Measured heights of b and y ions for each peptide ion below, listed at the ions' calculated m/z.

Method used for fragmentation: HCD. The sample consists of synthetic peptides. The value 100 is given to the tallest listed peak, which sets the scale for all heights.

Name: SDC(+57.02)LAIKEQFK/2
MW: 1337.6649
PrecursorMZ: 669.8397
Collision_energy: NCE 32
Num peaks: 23
147.113 21 y1+
203.066 15 b2+
294.181 23 y2+
363.097 84 b3+
396.734 1 y6++
422.240 15 y3+
432.253 6 y7++
459.223 1 b8++
476.181 17 b4+
488.795 7 y8++
547.218 36 b5+
551.282 37 y4+
568.810 52 y9++
626.324 12 y10++
660.302 9 b6+
679.377 64 y5+
792.461 58 y6+
863.499 100 y7+
917.440 8 b8+
976.583 31 y8+
1045.498 8 b9+
1136.613 9 y9+
1192.567 3 b10+

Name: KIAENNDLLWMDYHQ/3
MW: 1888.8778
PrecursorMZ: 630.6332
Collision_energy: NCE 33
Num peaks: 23
147.076 85 y1+
242.186 12 b2+
284.135 100 y2+
313.223 13 b3+
335.680 6 b6++
347.137 2 y5++
393.193 26 b7++
440.176 11 y6++
442.266 10 b4+
447.199 49 y3+
449.735 2 b8++
506.277 1 b9++
556.309 6 b5+
562.226 51 y4+
599.317 5 b10++
670.352 7 b6+
693.266 66 y5+
785.379 78 b7+
879.345 54 y6+
898.463 46 b8+
992.429 12 y7+
1011.547 27 b9+
1197.626 2 b10+

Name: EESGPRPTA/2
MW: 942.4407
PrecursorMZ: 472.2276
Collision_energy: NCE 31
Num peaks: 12
191.103 3 y2+
259.092 10 b2+
271.158 19 y5++
288.155 14 y3+
299.669 3 y6++
343.185 3 y7++
444.257 7 y4+
541.309 51 y5+
598.331 42 y6+
656.300 2 b6+
685.363 100 y7+
814.405 5 y8+

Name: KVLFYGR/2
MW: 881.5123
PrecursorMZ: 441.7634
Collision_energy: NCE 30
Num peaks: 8
175.119 2 y1+
228.171 6 b2+
232.140 2 y2+
341.255 3 b3+
395.204 9 y3+
542.272 28 y4+
655.356 100 y5+
754.425 47 y6+

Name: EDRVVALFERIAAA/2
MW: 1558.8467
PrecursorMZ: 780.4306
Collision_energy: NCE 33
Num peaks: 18
161.092 7 y2+
401.178 14 b3+
500.246 7 b4+
501.314 12 y5+
599.315 8 b5+
608.328 21 b10++
658.396 100 y12++
664.870 6 b11++
700.388 6 b12++
715.909 79 y13++
735.907 21 b13++
777.425 12 y7+
783.436 15 b7+
890.509 12 y8+
930.504 10 b8+
961.547 22 y9+
1060.615 19 y10+
1159.683 21 y11+

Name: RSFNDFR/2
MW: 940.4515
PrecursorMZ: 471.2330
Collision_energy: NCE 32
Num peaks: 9
175.119 10 y1+
322.187 100 y2+
391.209 2 b3+
505.252 4 b4+
551.257 1 y4+
620.279 79 b5+
698.326 3 y5+
767.347 3 b6+
785.358 9 y6+

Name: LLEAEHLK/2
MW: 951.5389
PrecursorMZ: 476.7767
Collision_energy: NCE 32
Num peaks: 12
147.113 6 y1+
227.175 40 b2+
260.197 7 y2+
356.218 3 b3+
363.693 1 y6++
397.256 27 y3+
420.235 11 y7++
526.298 9 y4+
597.336 37 y5+
693.357 9 b6+
726.378 100 y6+
839.462 31 y7+

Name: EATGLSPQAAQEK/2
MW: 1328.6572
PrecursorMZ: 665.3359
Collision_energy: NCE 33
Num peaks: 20
147.113 5 y1+
201.087 18 b2+
276.155 7 y2+
302.135 5 b3+
359.156 5 b4+
386.203 27 y7++
404.214 11 y3+
429.719 7 y8++
472.240 6 b5+
475.251 19 y4+
546.288 20 y5+
559.272 3 b6+
565.296 3 y11++
656.325 3 b7+
674.347 6 y6+
771.400 100 y7+
858.432 82 y8+
971.516 10 y9+
1028.537 20 y10+
1129.585 9 y11+

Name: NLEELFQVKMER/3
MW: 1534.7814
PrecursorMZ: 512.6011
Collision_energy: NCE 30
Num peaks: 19
175.119 15 y1+
228.134 24 b2+
282.152 3 y4++
304.162 5 y2+
331.686 1 y5++
357.177 8 b3+
395.716 7 y6++
435.202 10 y3+
469.250 49 y7++
525.792 39 y8++
563.297 32 y4+
590.313 47 y9++
654.834 100 y10++
662.365 31 y5+
711.376 11 y11++
746.372 3 b6+
790.424 30 y6+
937.492 25 y7+
1050.576 9 y8+

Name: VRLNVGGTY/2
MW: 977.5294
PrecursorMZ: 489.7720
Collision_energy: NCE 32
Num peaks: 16
182.081 100 y1+
256.177 8 b2+
283.129 28 y2+
291.690 2 b5++
320.200 3 b6++
340.150 2 y3+
348.711 2 b7++
369.261 3 b3+
399.235 5 b8++
483.304 32 b4+
496.240 1 y5+
582.372 40 b5+
639.394 61 b6+
696.415 89 b7+
797.463 63 b8+
879.468 2 y8+

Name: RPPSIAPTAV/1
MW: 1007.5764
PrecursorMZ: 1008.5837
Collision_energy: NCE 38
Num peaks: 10
254.161 36 b2+
290.171 6 y3+
387.224 79 y4+
458.261 24 y5+
551.330 15 b5+
622.367 25 b6+
755.430 15 y8+
820.468 12 b8+
852.483 100 y9+
891.505 60 b9+

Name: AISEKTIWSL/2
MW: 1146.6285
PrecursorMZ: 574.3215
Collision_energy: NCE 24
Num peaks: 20
132.102 12 y1+
185.128 44 b2+
219.134 38 y2+
272.160 4 b3+
401.203 2 b4+
405.213 11 y3+
465.258 3 b8++
482.261 4 y8++
508.774 9 b9++
518.297 2 y4+
529.298 3 b5+
538.803 3 y9++
619.345 1 y5+
630.346 2 b6+
743.430 14 b7+
747.440 6 y6+
876.483 6 y7+
929.509 33 b8+
963.515 100 y8+
1016.541 13 b9+

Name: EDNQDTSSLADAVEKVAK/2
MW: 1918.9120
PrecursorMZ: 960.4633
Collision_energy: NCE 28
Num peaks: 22
147.113 25 y1+
218.150 60 y2+
317.218 35 y3+
445.313 43 y4+
487.178 14 b4+
574.356 52 y5+
602.205 14 b5+
659.864 15 y13++
673.424 30 y6+
703.253 17 b6+
744.461 55 y7+
781.407 23 y15++
838.429 91 y16++
859.488 53 y8+
895.942 34 y17++
930.525 96 y9+
1043.609 48 y10+
1130.642 66 y11+
1217.674 93 y12+
1318.721 100 y13+
1433.748 73 y14+
1702.777 21 b16+